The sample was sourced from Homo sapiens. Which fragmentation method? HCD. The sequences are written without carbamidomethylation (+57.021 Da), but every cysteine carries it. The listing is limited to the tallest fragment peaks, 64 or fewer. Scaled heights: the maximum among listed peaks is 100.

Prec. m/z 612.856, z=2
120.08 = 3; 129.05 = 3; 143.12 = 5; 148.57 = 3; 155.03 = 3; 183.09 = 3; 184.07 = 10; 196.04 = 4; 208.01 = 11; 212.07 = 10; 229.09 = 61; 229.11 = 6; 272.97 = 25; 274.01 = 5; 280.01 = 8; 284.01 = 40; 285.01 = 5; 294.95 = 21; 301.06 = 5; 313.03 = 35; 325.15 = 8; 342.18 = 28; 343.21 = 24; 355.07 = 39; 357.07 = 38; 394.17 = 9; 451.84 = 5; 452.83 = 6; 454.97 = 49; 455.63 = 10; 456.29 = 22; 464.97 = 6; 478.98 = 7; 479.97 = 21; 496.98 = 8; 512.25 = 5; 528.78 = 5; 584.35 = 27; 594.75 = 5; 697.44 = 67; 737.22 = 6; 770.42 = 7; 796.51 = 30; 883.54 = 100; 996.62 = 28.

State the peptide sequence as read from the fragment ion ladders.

A neutral mass of 1223.697 Da follows from the precursor at m/z 612.856 with charge 2+.

In the y series, reading runs from the C-terminus and begins at water plus a proton (19.018):
y(n) 343.21: +324.19 = a gap of unknown composition
y(n) 456.29: +113.08 = L/I
y(n) 584.35: +128.06 = Q
y(n) 697.44: +113.09 = L/I
y(n) 796.51: +99.07 = V
y(n) 883.54: +87.03 = S
y(n) 996.62: +113.08 = L/I
What is left from the last y ion to MH+: 228.08 = a gap (could be M + P, or N + N, in either order)

b ions, from the N-terminus, starting at a proton (1.007):
b2 229.09: +228.08 = a gap (could be M + P, or N + N, in either order)
b3 342.18: +113.09 = L/I

Sequence with mass gaps: <228.08>LSVLQL<324.19>. Read L as L or I.

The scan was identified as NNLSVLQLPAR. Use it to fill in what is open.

The gap of 228.08 is NN, calculated 228.086.
The gap of 324.19 is PAR, calculated 324.191.
Peptide mass: 1223.699 Da (calculated).

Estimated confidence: high, 99%
Labelled peaks: 212.07 is b2-NH3+, 229.09 is b2+, 325.15 is b3-NH3+, 342.18 is b3+, 343.21 is y3+, 456.29 is y4+, 584.35 is y5+, 697.44 is y6+, 796.51 is y7+, 883.54 is y8+, 996.62 is y9+